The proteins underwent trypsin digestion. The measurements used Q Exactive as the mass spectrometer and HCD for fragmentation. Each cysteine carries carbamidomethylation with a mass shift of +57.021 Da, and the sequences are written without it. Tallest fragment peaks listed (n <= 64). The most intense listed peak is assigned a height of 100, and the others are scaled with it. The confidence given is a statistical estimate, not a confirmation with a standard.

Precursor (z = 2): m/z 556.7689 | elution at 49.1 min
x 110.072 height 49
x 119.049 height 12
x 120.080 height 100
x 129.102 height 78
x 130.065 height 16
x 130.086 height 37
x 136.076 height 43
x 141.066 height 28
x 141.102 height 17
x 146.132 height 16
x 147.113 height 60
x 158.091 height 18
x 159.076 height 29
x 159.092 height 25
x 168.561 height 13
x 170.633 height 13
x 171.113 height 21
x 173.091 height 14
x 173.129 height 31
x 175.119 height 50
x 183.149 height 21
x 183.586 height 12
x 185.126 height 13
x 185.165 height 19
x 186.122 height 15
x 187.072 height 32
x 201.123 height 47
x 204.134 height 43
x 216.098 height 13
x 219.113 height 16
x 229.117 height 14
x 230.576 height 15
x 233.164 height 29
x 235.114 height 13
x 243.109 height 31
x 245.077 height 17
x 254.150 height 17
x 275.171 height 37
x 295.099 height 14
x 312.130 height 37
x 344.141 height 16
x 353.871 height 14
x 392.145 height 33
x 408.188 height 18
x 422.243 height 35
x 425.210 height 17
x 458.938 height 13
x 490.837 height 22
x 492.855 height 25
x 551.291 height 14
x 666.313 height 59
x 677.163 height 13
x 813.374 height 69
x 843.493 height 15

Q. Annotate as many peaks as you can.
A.
120.080 immonium F
129.102 y_1-H2O
813.374 y_7
147.113 y_1
666.313 y_6
204.134 y_2
130.086 y_1-NH3
275.171 y_3
422.243 y_4
392.145 internal FDE
187.072 b_2
159.076 a_2
186.122 y_2-H2O
551.291 y_5

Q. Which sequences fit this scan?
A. ADLFDEFAGK
Confidence in the match: 99%

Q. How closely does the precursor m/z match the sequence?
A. A theoretical m/z of 556.7666 puts the error at +4.2 ppm.

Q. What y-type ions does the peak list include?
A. y1, y2, y3, y4, y5, y6 and y7.

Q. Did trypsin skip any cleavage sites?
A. No site was missed.

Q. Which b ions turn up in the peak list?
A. b2.